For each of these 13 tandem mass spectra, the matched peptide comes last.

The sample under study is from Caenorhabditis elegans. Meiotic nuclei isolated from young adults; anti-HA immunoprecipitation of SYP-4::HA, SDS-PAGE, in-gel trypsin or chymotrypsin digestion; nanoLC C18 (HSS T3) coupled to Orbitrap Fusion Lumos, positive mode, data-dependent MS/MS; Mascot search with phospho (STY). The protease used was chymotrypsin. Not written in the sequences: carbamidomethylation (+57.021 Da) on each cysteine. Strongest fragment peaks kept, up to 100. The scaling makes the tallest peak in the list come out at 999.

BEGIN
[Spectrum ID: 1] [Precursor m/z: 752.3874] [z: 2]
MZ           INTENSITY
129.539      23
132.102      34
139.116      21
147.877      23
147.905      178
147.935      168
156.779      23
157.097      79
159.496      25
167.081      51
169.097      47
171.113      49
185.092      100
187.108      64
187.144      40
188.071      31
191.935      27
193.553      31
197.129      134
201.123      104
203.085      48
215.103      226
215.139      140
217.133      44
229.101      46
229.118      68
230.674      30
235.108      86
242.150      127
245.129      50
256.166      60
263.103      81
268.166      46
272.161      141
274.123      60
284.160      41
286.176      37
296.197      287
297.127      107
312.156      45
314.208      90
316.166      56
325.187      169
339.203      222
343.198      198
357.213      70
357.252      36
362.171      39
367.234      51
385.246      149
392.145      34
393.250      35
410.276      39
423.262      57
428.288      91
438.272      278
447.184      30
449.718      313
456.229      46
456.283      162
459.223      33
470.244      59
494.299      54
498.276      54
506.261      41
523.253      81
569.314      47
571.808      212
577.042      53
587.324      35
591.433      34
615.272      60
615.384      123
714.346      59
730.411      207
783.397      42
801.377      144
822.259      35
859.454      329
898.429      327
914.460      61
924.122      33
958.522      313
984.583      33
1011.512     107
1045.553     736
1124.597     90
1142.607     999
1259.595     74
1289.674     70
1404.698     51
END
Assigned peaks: {"y1+": 132.102, "a2+": 187.108, "b2+": 215.103, "internal-PSV": 284.160, "b3+": 362.171, "b4+": 459.223, "b9++": 523.253, "y10++": 571.808, "y5+": 615.384, "y6+": 730.411, "y7+": 859.454, "y8+": 958.522, "y9+": 1045.553, "y10-H2O+": 1124.597, "y10+": 1142.607, "b11+": 1259.595, "y11+": 1289.674, "y12+": 1404.698}
Best match: VDFPSVEDRVDIL - 0.99
Modified residues: none
Elemental formula: C67H106N16O23
Species: Caenorhabditis elegans

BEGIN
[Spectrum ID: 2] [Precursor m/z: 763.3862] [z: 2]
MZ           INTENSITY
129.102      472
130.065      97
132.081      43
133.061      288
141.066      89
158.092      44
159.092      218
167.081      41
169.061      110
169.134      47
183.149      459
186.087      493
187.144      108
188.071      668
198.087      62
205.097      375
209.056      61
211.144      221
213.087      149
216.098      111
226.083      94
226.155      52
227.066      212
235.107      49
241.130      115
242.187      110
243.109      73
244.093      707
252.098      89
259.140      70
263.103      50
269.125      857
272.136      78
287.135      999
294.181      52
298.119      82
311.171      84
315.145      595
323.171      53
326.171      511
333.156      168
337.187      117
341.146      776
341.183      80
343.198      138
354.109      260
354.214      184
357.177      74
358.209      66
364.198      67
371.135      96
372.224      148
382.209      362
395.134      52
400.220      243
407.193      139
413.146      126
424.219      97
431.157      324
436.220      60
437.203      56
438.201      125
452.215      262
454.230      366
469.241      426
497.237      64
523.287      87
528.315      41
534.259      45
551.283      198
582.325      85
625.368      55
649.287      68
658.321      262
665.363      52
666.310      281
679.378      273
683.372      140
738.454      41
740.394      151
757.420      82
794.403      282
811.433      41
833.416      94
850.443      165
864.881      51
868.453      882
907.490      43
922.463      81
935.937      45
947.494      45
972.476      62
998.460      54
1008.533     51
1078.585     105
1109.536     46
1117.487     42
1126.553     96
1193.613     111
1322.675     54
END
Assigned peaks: {"a2+": 158.092, "Imm-W": 159.092, "b2-NH3+": 169.061, "b2+": 186.087, "y1+": 205.097, "a3+": 259.140, "b3-H2O+": 269.125, "b3+": 287.135, "y2-H2O+": 315.145, "internal-PID": 326.171, "y2+": 333.156, "internal-PDQ": 341.146, "internal-KPD": 341.183, "internal-IDQ": 357.177, "a4+": 372.224, "b4-H2O+": 382.209, "b4+": 400.220, "y3-NH3+": 431.157, "internal-PDQP": 438.201, "internal-DQPI": 454.230, "internal-KPDQ": 469.241, "b5+": 528.315, "internal-PDQPI": 551.283, "b6+": 625.368, "y5+": 658.321, "internal-PDQPID": 666.310, "b7+": 740.394, "b8-H2O+": 850.443, "b8+": 868.453, "b9-H2O+": 947.494, "y8+": 998.460, "b10+": 1078.585, "y9-NH3+": 1109.536, "y9+": 1126.553, "b11+": 1193.613, "y11-H2O+": 1322.675}
Best match: ANTIKPDQPIDQW - 0.99
Modified residues: none
Elemental formula: C68H104N18O22
Species: Caenorhabditis elegans

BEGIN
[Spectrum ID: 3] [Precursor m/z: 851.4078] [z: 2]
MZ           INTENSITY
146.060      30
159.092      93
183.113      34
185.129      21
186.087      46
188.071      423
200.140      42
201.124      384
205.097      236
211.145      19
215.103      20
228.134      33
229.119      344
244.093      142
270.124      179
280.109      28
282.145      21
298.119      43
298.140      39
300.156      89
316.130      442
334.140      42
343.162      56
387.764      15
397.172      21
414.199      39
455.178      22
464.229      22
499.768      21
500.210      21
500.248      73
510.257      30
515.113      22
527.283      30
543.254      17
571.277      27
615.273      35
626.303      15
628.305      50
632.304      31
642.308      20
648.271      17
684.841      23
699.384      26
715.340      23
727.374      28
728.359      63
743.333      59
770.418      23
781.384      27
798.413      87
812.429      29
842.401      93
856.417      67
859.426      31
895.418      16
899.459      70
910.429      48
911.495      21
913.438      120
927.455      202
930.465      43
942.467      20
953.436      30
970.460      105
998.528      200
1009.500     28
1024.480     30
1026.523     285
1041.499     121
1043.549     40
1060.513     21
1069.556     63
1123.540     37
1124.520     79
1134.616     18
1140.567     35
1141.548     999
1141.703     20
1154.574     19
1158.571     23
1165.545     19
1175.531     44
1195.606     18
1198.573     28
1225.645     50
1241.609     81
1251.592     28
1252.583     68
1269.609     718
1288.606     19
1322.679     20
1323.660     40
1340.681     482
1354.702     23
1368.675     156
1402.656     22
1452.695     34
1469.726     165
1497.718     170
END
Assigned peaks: {"Imm-W": 159.092, "internal-LA": 185.129, "internal-AN": 186.087, "internal-NL-CO": 200.140, "a2+": 201.124, "y1+": 205.097, "internal-VD": 215.103, "internal-NL": 228.134, "b2+": 229.119, "internal-DQ": 244.093, "b3-H2O+": 282.145, "b3+": 300.156, "y2-H2O+": 316.130, "y2+": 334.140, "internal-NLD": 343.162, "b4-NH3+": 397.172, "b4+": 414.199, "b8++": 464.229, "internal-DREV": 500.248, "b5-NH3+": 510.257, "b5+": 527.283, "y4-H2O+": 543.254, "b10++": 571.277, "b11-H2O++": 626.303, "b6+": 642.308, "b12++": 684.841, "a7+": 770.418, "b7-NH3+": 781.384, "b7+": 798.413, "prec-H2O++": 842.401, "a8+": 899.459, "b8-NH3+": 910.429, "b8+": 927.455, "a9+": 998.528, "b9-NH3+": 1009.500, "b9+": 1026.523, "y8+": 1060.513, "b10-H2O+": 1123.540, "b10-NH3+": 1124.520, "b10+": 1141.548, "y9+": 1175.531, "a11+": 1241.609, "b11-H2O+": 1251.592, "b11-NH3+": 1252.583, "b11+": 1269.609, "y10+": 1288.606, "a12+": 1340.681, "b12+": 1368.675, "y11+": 1402.656, "a13+": 1469.726, "b13+": 1497.718}
Best match: DLANLDREVDQVEW - 0.99
Modified residues: none
Elemental formula: C73H112N20O27
Species: Caenorhabditis elegans

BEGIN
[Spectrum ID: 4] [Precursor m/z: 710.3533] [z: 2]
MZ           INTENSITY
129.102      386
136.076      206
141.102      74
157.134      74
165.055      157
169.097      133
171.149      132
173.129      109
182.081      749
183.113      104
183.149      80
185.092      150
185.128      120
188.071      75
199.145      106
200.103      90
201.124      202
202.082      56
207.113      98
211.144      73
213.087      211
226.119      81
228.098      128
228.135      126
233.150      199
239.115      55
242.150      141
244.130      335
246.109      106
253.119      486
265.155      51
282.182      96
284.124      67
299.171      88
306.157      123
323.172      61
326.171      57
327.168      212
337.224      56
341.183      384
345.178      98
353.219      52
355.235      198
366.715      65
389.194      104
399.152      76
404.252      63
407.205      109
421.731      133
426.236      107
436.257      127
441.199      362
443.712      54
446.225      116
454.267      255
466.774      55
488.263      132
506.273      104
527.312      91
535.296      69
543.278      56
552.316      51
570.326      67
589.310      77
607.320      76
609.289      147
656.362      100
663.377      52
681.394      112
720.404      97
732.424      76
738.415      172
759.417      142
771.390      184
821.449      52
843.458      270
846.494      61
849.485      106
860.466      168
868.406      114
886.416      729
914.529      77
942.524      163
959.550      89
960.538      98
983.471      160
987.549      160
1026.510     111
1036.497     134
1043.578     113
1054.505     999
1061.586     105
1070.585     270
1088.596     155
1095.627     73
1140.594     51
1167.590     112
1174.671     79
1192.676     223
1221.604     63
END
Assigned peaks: {"Imm-Y": 136.076, "y1+": 182.081, "y2+": 253.119, "internal-PAI": 282.182, "internal-DPA": 284.124, "b3-H2O+": 299.171, "internal-PID": 326.171, "internal-PAIA": 353.219, "internal-DDPA": 399.152, "internal-PIDD": 441.199, "b8++": 443.712, "b4+": 446.225, "b5+": 543.278, "internal-PIDDPA": 609.289, "b6+": 656.362, "b7+": 771.390, "b8-H2O+": 868.406, "b8+": 886.416, "b9+": 983.471, "a10+": 1026.510, "b10-H2O+": 1036.497, "b10+": 1054.505, "b11+": 1167.590, "b12-NH3+": 1221.604}
Best match: KTSEPIDDPAIAY - 0.99
Modified residues: none
Elemental formula: C63H98N14O23
Species: Caenorhabditis elegans

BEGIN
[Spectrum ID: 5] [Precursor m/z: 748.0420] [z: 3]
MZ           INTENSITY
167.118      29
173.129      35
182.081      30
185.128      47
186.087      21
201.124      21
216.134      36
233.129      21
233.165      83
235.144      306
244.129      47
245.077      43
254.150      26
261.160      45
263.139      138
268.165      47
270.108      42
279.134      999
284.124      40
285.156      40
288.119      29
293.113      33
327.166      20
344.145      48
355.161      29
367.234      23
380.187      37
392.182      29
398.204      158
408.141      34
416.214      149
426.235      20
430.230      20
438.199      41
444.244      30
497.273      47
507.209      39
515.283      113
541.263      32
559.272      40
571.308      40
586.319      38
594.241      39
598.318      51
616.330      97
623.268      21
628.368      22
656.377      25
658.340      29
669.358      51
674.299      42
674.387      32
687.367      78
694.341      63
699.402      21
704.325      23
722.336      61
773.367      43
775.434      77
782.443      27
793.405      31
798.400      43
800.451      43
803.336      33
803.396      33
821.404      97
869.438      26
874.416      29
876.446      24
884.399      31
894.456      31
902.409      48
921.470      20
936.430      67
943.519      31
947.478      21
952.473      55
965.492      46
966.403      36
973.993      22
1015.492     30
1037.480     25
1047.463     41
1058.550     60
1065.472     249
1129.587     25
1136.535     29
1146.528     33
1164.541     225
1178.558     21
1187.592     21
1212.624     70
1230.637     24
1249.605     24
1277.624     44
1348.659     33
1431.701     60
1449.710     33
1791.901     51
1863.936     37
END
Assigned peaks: {"internal-TV-CO": 173.129, "y1+": 182.081, "internal-LA": 185.128, "internal-TV": 201.124, "internal-SK": 216.134, "a2+": 235.144, "internal-KD": 244.129, "internal-ED": 245.077, "b2+": 263.139, "internal-DAT-H2O": 270.108, "y2+": 279.134, "internal-DAT": 288.119, "internal-YE": 293.113, "internal-VDE": 344.145, "b3+": 392.182, "internal-YED": 408.141, "internal-KDAT": 416.214, "internal-DSKV": 430.230, "internal-TVKD": 444.244, "b4+": 507.209, "b5+": 594.241, "y6+": 694.341, "b6-H2O+": 704.325, "b6+": 722.336, "y7+": 793.405, "b7-H2O+": 803.396, "b7+": 821.404, "y8-H2O+": 876.446, "y8+": 894.456, "b8+": 936.430, "y9-H2O+": 947.478, "y9+": 965.492, "a9+": 1037.480, "b9-H2O+": 1047.463, "b9+": 1065.472, "b10-H2O+": 1146.528, "b10+": 1164.541, "b11+": 1277.624, "b12+": 1348.659, "b13-H2O+": 1431.701, "b13+": 1449.710, "b16+": 1791.901}
Best match: VYEDSKVDEVLATVKDATPY - 0.99
Modified residues: none
Elemental formula: C100H156N22O36
Species: Caenorhabditis elegans

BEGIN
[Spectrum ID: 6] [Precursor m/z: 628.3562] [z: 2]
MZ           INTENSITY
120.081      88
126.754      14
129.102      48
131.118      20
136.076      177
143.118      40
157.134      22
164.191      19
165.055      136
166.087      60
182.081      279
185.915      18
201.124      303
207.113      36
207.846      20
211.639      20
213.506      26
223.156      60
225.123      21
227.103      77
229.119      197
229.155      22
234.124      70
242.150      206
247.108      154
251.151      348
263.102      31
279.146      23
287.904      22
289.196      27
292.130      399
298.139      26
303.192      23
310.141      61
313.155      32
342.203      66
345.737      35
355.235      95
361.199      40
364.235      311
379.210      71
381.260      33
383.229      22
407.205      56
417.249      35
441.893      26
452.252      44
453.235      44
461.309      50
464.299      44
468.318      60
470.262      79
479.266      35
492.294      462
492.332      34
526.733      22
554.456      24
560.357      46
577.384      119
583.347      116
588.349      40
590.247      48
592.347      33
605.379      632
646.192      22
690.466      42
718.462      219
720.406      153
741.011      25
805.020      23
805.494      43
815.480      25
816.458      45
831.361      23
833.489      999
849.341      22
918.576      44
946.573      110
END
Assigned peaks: {"Imm-Y": 136.076, "y1+": 182.081, "internal-ID-CO": 201.124, "a2+": 223.156, "internal-ID": 229.119, "internal-LQ": 242.150, "b2+": 251.151, "y2-H2O+": 292.130, "b5++": 303.192, "y2+": 310.141, "internal-LID": 342.203, "internal-LQL": 355.235, "b3+": 364.235, "internal-HLQ": 379.210, "b7++": 417.249, "a4+": 464.299, "internal-LQLI": 468.318, "internal-QLID": 470.262, "b4+": 492.294, "a5+": 577.384, "b5-NH3+": 588.349, "b5+": 605.379, "a6+": 690.466, "b6+": 718.462, "a7+": 805.494, "b7-H2O+": 815.480, "b7-NH3+": 816.458, "b7+": 833.489, "a8+": 918.576, "b8+": 946.573}
Best match: IHLQLIDIQY - 0.99
Modified residues: none
Elemental formula: C59H94N14O16

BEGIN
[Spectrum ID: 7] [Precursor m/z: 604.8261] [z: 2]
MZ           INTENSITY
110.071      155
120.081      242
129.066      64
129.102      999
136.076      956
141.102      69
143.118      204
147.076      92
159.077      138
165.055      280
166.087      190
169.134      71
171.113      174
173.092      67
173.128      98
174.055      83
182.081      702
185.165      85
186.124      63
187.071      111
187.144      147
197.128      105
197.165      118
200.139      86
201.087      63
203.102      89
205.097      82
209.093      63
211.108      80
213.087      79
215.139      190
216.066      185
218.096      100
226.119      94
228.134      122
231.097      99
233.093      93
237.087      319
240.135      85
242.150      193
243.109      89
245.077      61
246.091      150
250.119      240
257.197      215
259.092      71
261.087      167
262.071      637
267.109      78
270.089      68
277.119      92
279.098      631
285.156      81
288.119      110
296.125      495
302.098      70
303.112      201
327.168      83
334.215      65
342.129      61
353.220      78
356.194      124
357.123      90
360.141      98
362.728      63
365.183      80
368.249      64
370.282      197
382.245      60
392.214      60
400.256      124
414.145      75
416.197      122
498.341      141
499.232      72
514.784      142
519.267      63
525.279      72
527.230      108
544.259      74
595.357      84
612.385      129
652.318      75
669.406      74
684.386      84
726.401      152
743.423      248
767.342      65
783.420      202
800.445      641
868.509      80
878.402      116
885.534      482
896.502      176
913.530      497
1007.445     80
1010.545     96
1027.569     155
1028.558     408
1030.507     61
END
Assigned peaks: {"Imm-Y": 136.076, "y1+": 182.081, "b2+": 257.197, "y2-NH3+": 279.098, "internal-GIN": 285.156, "y2+": 296.125, "internal-NMG": 303.112, "internal-LQN": 356.194, "b3+": 370.282, "b7-NH3++": 392.214, "internal-NMGI": 416.197, "b4+": 498.341, "b5-NH3+": 595.357, "b5+": 612.385, "b6-NH3+": 726.401, "b6+": 743.423, "b7-NH3+": 783.420, "b7+": 800.445, "a8+": 885.534, "b8-NH3+": 896.502, "b8+": 913.530, "b9-NH3+": 1010.545, "b9+": 1027.569}
Best match: KKLQNMGINY - 0.99
Modified residues: none
Elemental formula: C53H89N15O15S
Species: Caenorhabditis elegans

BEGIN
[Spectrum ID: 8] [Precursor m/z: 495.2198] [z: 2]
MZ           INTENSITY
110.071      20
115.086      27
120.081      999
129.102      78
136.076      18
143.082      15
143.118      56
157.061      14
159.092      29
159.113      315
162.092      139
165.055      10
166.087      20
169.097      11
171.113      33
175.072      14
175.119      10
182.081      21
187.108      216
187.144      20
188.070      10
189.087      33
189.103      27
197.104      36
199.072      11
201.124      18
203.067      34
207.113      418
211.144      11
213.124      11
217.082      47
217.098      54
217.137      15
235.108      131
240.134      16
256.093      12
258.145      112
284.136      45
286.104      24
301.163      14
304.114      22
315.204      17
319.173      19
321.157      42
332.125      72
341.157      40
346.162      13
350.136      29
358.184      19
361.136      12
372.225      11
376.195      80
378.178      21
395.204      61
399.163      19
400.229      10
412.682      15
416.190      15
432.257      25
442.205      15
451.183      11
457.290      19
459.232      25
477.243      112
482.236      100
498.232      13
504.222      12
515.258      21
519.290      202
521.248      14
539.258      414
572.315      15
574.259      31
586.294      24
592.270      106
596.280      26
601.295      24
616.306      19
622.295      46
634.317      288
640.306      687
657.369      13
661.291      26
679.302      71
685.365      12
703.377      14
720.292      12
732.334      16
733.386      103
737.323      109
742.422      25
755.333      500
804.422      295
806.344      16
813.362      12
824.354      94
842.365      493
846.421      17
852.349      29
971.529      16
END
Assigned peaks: {"Imm-F": 120.081, "Imm-Y": 136.076, "internal-SD-CO": 175.072, "y1+": 182.081, "internal-DT-CO": 189.087, "internal-DT-H2O": 199.072, "internal-SD": 203.067, "a2+": 207.113, "internal-DT": 217.082, "b2-H2O+": 217.098, "b2+": 235.108, "internal-SDT-H2O": 286.104, "internal-SGR": 301.163, "internal-SDT": 304.114, "y2-NH3+": 321.157, "b3-H2O+": 332.125, "b3+": 350.136, "internal-GSGR": 358.184, "internal-SDTG": 361.136, "y3-NH3+": 378.178, "y3+": 395.204, "y8-H2O++": 412.682, "b4+": 451.183, "y4+": 482.236, "y5-H2O+": 521.248, "y5+": 539.258, "y6-H2O+": 622.295, "y6+": 640.306, "y7-H2O+": 737.323, "y7+": 755.333, "y8-H2O+": 824.354, "y8+": 842.365}
Best match: FSDTGSGRY - 0.99
Modified residues: none
Elemental formula: C42H60N12O16
Species: Caenorhabditis elegans

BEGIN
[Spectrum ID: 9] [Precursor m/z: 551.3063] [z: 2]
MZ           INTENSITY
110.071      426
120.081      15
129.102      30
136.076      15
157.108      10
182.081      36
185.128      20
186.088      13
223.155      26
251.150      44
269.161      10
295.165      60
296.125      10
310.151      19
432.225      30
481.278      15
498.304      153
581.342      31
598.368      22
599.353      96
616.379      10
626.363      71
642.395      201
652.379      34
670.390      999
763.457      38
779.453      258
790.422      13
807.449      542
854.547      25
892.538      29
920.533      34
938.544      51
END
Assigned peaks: {"Imm-H": 110.071, "Imm-Y": 136.076, "y1+": 182.081, "internal-HL-CO": 223.155, "internal-HL": 251.150, "y2+": 295.165, "internal-TAH": 310.151, "y3+": 432.225, "b4-NH3+": 481.278, "b4+": 498.304, "b5-H2O+": 581.342, "b5+": 599.353, "a6+": 642.395, "b6-H2O+": 652.379, "b6+": 670.390, "a7+": 779.453, "b7-NH3+": 790.422, "b7+": 807.449, "a8+": 892.538, "b8+": 920.533}
Best match: RLIDTAHLY - 0.99
Modified residues: none
Elemental formula: C50H80N14O14
Species: Caenorhabditis elegans

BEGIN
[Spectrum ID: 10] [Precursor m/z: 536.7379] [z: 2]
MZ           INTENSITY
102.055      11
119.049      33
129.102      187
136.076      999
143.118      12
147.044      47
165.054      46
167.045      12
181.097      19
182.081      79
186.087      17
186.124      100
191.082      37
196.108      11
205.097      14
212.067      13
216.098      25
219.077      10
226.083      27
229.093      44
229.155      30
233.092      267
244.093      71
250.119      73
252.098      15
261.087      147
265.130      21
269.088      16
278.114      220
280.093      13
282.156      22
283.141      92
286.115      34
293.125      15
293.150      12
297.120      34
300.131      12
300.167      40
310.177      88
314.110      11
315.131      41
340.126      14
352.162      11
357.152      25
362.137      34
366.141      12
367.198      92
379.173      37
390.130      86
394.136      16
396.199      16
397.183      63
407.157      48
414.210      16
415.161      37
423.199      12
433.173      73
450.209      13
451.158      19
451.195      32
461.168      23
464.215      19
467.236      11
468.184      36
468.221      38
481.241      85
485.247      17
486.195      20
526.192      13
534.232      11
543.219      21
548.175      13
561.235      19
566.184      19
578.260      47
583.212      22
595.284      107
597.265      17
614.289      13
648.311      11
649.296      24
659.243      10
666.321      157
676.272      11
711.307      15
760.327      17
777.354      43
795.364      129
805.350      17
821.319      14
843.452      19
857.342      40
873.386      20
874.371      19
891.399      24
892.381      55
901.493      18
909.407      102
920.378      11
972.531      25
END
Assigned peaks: {"Imm-E": 102.055, "Imm-Y": 136.076, "y1+": 182.081, "internal-AN": 186.087, "internal-GK": 186.124, "internal-NE-CO": 216.098, "internal-NE-H2O": 226.083, "internal-NN": 229.093, "internal-NE": 244.093, "a2+": 250.119, "b2-NH3+": 261.087, "b2+": 278.114, "internal-NNG": 286.115, "y2-NH3+": 293.150, "internal-NEA-H2O": 297.120, "internal-ANN": 300.131, "internal-NGK": 300.167, "y2+": 310.177, "internal-NEA": 315.131, "internal-ANNG": 357.152, "y3+": 367.198, "b3-NH3+": 390.130, "b3+": 407.157, "internal-NNGK": 414.210, "b4-NH3+": 461.168, "y4-NH3+": 464.215, "y4+": 481.241, "y5-NH3+": 578.260, "y5+": 595.284, "y6-NH3+": 649.296, "y6+": 666.321, "y7-H2O+": 777.354, "y7+": 795.364, "b8-H2O+": 873.386, "b8-NH3+": 874.371, "b8+": 891.399, "y8-NH3+": 892.381, "y8+": 909.407}
Best match: YNEANNGKY - 0.99
Modified residues: none
Elemental formula: C46H65N13O17

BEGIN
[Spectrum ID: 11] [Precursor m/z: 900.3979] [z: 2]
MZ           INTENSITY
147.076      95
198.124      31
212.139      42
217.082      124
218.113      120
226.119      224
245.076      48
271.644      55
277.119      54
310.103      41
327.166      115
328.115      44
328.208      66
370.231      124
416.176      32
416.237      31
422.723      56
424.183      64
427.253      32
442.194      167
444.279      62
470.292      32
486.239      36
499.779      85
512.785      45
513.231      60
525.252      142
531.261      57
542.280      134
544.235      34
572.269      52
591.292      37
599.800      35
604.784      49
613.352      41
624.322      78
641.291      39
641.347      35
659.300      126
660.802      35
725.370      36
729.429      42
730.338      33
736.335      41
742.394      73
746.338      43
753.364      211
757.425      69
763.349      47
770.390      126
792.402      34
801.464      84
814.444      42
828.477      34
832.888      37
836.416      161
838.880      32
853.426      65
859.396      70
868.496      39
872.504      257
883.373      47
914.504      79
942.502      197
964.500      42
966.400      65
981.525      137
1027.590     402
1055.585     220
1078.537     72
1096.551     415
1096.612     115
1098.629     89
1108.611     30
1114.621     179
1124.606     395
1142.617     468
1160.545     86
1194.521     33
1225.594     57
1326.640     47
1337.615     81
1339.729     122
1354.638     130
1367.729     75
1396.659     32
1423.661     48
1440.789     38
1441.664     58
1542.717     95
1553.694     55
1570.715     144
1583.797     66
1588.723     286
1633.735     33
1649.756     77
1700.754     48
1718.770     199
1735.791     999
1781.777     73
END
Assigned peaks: {"y2-H2O+": 277.119, "b3+": 370.231, "b4+": 427.253, "y7++": 442.194, "b5-NH3+": 525.252, "b5+": 542.280, "b10-NH3++": 572.269, "a6+": 613.352, "b6-NH3+": 624.322, "b6+": 641.347, "a7+": 742.394, "b7-NH3+": 753.364, "b7+": 770.390, "b8-CH4SO+": 853.426, "y7+": 883.373, "y8-CH4SO+": 966.400, "b9-CH4SO+": 981.525, "b10-CH4SO+": 1096.551, "b10+": 1160.545, "y10-CH4SO+": 1194.521, "b11-CH4SO+": 1225.594, "b12-CH4SO+": 1354.638, "b13-CH4SO+": 1441.664, "b14-CH4SO+": 1570.715}
Best match: RGRGDVEM(+15.99)KDEESEF - 0.90
Modified residues: oxidation on M8
Elemental formula: C72H114N22O30S
Species: Caenorhabditis elegans

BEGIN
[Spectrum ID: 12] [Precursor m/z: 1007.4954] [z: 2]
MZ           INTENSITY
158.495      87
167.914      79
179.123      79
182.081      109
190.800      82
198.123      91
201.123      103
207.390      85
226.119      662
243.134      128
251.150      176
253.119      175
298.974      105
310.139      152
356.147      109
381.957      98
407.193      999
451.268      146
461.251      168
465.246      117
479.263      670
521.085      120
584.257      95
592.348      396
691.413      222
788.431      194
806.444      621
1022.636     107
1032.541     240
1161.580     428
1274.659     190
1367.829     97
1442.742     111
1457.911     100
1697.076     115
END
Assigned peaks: {"y1+": 182.081, "internal-PGA": 226.119, "b2+": 243.134, "internal-HI": 251.150, "y2+": 253.119, "y3+": 310.139, "internal-PEE": 356.147, "y4+": 407.193, "a4+": 451.268, "b4-H2O+": 461.251, "internal-HIVD": 465.246, "b4+": 479.263, "b5+": 592.348, "b6+": 691.413, "b7-H2O+": 788.431, "b7+": 806.444, "b9+": 1032.541, "b10+": 1161.580, "b11+": 1274.659, "b13-H2O+": 1442.742}
Best match: EIVHIVDPEELVSM(+15.99)PGAY - 0.99
Modified residues: oxidation on M14
Elemental formula: C90H140N20O30S
Species: Caenorhabditis elegans

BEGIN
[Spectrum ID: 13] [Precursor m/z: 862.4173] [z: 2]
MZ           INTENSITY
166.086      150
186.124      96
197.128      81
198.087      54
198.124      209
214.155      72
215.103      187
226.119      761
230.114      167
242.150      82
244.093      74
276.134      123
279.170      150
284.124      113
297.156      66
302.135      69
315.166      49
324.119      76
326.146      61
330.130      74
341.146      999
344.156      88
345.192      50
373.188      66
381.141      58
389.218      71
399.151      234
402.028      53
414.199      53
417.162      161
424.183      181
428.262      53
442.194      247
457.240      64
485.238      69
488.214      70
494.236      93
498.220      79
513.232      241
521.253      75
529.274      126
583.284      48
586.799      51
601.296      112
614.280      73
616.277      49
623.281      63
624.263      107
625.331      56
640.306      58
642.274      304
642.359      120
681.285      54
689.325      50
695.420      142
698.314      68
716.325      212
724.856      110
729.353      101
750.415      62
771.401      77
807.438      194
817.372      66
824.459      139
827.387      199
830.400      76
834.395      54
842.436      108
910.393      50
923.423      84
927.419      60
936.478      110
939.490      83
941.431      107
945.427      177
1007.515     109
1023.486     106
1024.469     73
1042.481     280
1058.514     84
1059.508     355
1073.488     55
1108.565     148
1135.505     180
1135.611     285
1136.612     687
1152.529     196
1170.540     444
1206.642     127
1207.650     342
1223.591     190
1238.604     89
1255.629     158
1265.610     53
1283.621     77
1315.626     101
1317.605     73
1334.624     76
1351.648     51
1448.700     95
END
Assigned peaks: {"y1+": 166.086, "b3+": 276.134, "y2+": 279.170, "a4+": 345.192, "b4+": 373.188, "y3-H2O+": 389.218, "b6+": 616.277, "y13++": 724.856, "y6+": 750.415, "y7+": 807.438, "y8+": 936.478, "y9+": 1007.515, "y10+": 1108.565, "y11+": 1223.591, "b13+": 1317.605, "y12-NH3+": 1334.624, "y12+": 1351.648, "y13+": 1448.700}
Best match: AGFPQDTAEGKNTQIF - 0.90
Modified residues: none
Elemental formula: C76H114N20O26